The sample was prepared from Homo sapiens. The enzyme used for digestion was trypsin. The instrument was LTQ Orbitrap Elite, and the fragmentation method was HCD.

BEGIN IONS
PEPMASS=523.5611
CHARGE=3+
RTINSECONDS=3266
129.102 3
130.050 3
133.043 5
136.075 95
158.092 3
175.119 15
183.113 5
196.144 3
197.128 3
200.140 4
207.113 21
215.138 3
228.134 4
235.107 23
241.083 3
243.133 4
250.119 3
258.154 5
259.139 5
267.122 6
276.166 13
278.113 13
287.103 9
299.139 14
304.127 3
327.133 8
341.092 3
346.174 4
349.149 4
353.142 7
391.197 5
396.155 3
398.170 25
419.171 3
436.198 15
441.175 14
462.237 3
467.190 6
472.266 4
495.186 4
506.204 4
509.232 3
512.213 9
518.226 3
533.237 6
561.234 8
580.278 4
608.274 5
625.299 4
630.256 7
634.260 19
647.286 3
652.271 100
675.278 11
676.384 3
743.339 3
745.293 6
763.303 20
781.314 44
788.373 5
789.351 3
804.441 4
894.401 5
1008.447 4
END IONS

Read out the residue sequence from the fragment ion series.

The 3+ precursor ion, m/z 523.5611, has neutral mass 1567.661 Da.

y series, C-terminal end first, starting from the mass of water plus a proton (19.018):
y1 175.119: +156.101 = R
y2 276.166: +101.047 = T
y3 436.198: +160.032 = C(+57.02)
y5 652.271: +216.073 = a gap that fits D + T, or E + S (order open)
y6 781.314: +129.043 = E
y7 894.401: +113.087 = L/I
y8 1008.447: +114.046 = N
Going from the last y ion to the whole peptide (MH+): 560.22 = residues left unassigned

Beginning at a proton (1.007), read the b ions from the N-terminus:
b2 235.107: +234.100 = a gap that fits A + Y, or F + S, or H + P (order open)
b3 398.170: +163.063 = Y
b4 561.234: +163.064 = Y
b5 675.278: +114.044 = N

Together the steps give <gap 234.100>YYNLE<gap 216.073>C(+57.02)TR, with each open stretch written as its mass. Any L could be I.

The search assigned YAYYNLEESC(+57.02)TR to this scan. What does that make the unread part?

YA weighs 234.100, for the gap of 234.100.
ES weighs 216.075, for the gap of 216.073.
Calculated mass 1567.661 Da; observed 1567.661 Da.

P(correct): 99%
Peak labels: 133.04 (imm C(cam)), 136.08 (imm Y), 158.09 (y1-NH3+), 175.12 (y1+), 200.14 (internal NL-CO), 207.11 (a2+), 215.14 (internal LE-CO), 228.13 (internal NL), 235.11 (b2+), 243.13 (internal LE), 250.12 (internal YN-CO), 258.15 (y2-H2O+), 259.14 (y2-NH3+), 276.17 (y2+), 278.11 (internal YN), 299.14 (internal YY-CO), 327.13 (internal YY), 391.20 (internal YNL), 398.17 (b3+), 419.17 (y3-NH3+), 436.20 (y3+), 441.18 (internal YYN), 506.20 (y4-NH3+), 512.21 (internal AYYN), 533.24 (a4+), 561.23 (b4+), 634.26 (y5-H2O+), 647.29 (a5+), 652.27 (y5+), 675.28 (b5+), 763.30 (y6-H2O+), 781.31 (y6+), 894.40 (y7+), 1008.45 (y8+)